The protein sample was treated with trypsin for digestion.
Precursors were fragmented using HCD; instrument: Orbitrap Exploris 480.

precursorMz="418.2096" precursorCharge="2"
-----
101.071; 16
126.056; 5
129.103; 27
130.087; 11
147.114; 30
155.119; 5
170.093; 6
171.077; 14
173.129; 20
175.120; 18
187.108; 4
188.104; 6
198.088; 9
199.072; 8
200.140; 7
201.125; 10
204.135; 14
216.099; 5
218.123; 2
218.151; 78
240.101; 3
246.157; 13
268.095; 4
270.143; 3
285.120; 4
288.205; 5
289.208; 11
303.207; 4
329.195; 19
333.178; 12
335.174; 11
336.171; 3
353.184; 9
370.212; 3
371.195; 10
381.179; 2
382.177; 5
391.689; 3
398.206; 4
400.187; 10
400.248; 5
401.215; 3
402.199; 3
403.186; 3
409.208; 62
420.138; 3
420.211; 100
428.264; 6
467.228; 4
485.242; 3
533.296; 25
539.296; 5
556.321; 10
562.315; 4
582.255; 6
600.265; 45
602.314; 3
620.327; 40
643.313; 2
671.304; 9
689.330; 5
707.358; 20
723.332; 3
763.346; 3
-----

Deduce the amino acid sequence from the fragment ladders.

The precursor m/z of 418.2096 at charge 2+ translates to a neutral mass of 834.405 Da.

The y series goes from the C-terminus, and its starting value is water plus a proton (19.018):
y1 147.114: +128.096 = K
y2 218.151: +71.037 = A
y3 333.178: +115.027 = D
y4 420.211: +87.033 = S
y5 533.296: +113.085 = L/I
y6 620.327: +87.031 = S
y7 707.358: +87.031 = S
Remaining mass between the last y ion and MH+: 128.05 = Q

So the match is QSSISDAK, and its mass works out to 834.408 Da. These steps cannot tell L from I.

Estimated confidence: 0.90
Assigned peaks:
mz,ion
101.071,a1
129.103,y1-H2O
130.087,y1-NH3
147.114,y1
188.104,a2
198.088,b2-H2O
199.072,b2-NH3
200.140,y2-H2O
201.125,y2-NH3
216.099,b2
218.151,y2
285.120,b3-H2O
333.178,y3
398.206,b4-H2O
402.199,y4-H2O
403.186,y4-NH3
409.208,precursor-H2O(2+)
420.211,y4
485.242,b5-H2O
533.296,y5
600.265,b6-H2O
602.314,y6-H2O
620.327,y6
671.304,b7-H2O
707.358,y7